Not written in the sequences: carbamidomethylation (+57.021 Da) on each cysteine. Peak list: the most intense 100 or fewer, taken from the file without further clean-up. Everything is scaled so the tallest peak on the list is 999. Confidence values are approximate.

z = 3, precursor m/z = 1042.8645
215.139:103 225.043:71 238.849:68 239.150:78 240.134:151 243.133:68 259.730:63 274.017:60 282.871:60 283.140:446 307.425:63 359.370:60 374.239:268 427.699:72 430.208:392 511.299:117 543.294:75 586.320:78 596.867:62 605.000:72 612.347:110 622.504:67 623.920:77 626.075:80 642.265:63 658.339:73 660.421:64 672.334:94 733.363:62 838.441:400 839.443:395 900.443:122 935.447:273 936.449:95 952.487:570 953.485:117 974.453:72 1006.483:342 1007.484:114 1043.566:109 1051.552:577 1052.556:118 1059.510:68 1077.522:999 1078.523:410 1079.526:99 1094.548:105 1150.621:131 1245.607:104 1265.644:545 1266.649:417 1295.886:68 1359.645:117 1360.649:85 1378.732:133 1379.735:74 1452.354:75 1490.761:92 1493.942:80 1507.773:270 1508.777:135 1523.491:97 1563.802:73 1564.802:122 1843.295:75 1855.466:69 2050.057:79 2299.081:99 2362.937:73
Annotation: 374.24 = y4 | 511.30 = y5 +H | 612.35 = y6 +T | 838.44 = y8 +PE | 952.49 = y9 +N | 1051.55 = y10 +V | 1150.62 = y11 +V | 1265.64 = y12 +D | 1378.73 = y13 +I | 1507.77 = y14 +E | 2050.06 = y19 | 586.32 = b5 | 935.45 = b8 +DAY | 1006.48 = b9 +A | 1077.52 = b10 +A | 1245.61 = b12 +PA | 1359.65 = b13 +N | 239.15 = b2-H2O | 240.13 = b2-NH3 | 1059.51 = b10-H2O | 215.14 = internal-TL | 243.13 = internal-LE | 283.14 = internal-PAN | 430.21 = internal-PANF | 543.29 = internal-PANFL | 672.33 = internal-PANFLE | 839.44 = y8 M+1 | 936.45 = b8 M+1 | 953.49 = y9 M+1 | 1007.48 = b9 M+1 | 1052.56 = y10 M+1 | 1078.52 = b10 M+1 | 1079.53 = b10 M+2 | 1266.65 = y12 M+1 | 1360.65 = b13 M+1 | 1379.74 = y13 M+1 | 1508.78 = y14 M+1
Likeliest peptide: KQTLDDAYAAPANFLEIDVVNPETHGLGK
Confidence: 0.99
Other contenders: none found
Mods: none
Formula: C139H216N36O46
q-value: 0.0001
Precursor neutral mass: 3125.572 Da
Stretches of unproven order: K1-D5, D6-Y8, P11-A12, F14-L15, P22-E23, G26-K29

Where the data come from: Proteolytic enzyme: trypsin. Measured on Q Exactive.